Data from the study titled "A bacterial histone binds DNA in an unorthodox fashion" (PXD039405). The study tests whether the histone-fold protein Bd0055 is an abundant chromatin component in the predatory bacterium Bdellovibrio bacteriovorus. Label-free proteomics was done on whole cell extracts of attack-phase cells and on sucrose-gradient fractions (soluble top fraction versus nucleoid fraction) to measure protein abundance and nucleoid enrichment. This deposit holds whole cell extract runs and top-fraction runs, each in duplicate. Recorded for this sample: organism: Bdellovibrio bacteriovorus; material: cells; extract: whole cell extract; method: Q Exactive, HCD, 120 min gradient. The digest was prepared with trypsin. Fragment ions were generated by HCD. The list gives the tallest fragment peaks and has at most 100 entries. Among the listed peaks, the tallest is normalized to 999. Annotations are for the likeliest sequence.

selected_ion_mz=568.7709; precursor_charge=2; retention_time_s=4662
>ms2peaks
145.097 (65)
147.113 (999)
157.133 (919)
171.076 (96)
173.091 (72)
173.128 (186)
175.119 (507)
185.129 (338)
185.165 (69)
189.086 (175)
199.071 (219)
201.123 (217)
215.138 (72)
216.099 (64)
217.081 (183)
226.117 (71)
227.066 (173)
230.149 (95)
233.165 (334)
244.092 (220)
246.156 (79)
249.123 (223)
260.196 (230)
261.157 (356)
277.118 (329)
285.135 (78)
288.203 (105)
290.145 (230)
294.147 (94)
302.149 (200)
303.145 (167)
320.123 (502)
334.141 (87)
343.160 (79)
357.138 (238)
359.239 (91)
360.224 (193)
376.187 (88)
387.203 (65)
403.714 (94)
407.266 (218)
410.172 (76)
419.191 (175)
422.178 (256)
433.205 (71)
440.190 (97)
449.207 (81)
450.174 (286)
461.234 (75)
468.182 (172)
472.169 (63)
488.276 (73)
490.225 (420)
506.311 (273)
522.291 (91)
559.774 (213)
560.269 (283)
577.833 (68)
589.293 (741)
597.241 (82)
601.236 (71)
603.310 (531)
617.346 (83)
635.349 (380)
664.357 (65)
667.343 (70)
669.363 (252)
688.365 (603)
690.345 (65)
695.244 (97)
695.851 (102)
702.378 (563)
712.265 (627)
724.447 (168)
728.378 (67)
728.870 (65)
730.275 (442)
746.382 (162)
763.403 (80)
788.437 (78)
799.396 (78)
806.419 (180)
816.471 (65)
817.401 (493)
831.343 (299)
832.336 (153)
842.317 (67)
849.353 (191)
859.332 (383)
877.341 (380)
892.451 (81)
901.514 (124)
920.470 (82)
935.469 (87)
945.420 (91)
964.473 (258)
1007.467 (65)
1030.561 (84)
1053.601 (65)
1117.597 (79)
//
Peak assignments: {"y1": 147.113, "y2": 260.196, "y3": 407.266, "y4": 522.291, "y5": 669.363, "y6": 806.419, "y6^2": 403.714, "y7": 920.470, "b2": 217.081, "b4": 468.182, "b6": 730.275, "b7": 877.341, "b2-H2O": 199.071, "b4-H2O": 450.174, "b5-H2O": 597.241, "b6-H2O": 712.265, "b7-H2O": 859.332, "a2": 189.086, "a4": 440.190, "a7": 849.353, "precursor-H2O^2": 559.774, "internal DFL": 376.187, "internal FDF": 410.172}
Potential peptides:
1. ESNHFDFLK | 99%
Molecular formula: C52H73N13O16 | Calculated monoisotopic mass: 1135.5298 Da | Precursor error: -2.3 ppm | Matched intensity: 28% | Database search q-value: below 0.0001 | From protein: protein-glutamate O-methyltransferase (B9G79_02150, A0A1Z3N4Q1) | Organism: Bdellovibrio bacteriovorus | Neutral mass: 1135.527 Da